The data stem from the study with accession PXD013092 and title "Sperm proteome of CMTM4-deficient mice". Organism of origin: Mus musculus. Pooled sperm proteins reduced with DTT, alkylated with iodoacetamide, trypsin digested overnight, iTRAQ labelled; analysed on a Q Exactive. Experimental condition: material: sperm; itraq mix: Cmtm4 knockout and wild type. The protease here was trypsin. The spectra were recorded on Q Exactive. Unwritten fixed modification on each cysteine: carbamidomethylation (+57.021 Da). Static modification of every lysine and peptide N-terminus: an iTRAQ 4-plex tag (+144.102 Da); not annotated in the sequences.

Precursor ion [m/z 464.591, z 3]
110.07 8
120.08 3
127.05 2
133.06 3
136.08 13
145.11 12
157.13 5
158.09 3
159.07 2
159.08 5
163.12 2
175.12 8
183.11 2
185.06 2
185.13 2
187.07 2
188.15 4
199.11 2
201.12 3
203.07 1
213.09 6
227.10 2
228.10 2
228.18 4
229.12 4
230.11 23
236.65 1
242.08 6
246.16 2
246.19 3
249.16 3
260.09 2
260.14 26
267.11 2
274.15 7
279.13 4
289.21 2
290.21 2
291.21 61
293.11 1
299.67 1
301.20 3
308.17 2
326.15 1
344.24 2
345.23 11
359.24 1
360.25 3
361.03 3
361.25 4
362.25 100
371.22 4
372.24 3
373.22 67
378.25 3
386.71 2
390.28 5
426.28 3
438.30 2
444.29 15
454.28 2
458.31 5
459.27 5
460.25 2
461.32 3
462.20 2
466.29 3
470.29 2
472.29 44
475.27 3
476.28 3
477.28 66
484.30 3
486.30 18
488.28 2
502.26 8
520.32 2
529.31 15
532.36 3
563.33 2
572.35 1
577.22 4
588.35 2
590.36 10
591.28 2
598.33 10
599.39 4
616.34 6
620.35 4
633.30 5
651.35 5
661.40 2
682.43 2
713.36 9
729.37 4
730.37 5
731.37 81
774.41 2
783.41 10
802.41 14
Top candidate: DLVGSDALDAK (99%)
Modified residues: only the fixed ones
Formula: C54[13C]6H102N14[15N]2O21
Calculated monoisotopic mass: 1390.7547 Da
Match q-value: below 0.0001
Neutral mass: 1390.751 Da
Order not fixed by the main ion series: none
Peak identities:
* 362.25 = y2
* 731.37 = b6
* 373.22 = b2
* 477.28 = y3
* 291.21 = y1
* 472.29 = b3
* 260.14 = b1
* 444.29 = a3
* 529.31 = b4
* 802.41 = b7
* 145.11 = whole tag
* 345.23 = a2
* 598.33 = b5-H2O
* 590.36 = y4
* 713.36 = b6-H2O
* 242.08 = internal GSD-H2O
* 616.34 = b5
* 459.27 = y3-H2O
* 157.13 = internal AL-CO
* 159.08 = internal DA-CO
* 229.12 = internal LD
* 201.12 = internal LD-CO
* 588.35 = a5
* 260.09 = internal GSD
* 460.25 = y3-NH3
* 185.13 = internal AL
* 454.28 = b3-H2O
* 344.24 = y2-H2O
* 185.06 = internal SD-H2O
* 661.40 = y5
* 187.07 = internal DA
* 774.41 = a7
* 203.07 = internal SD
* 572.35 = y4-H2O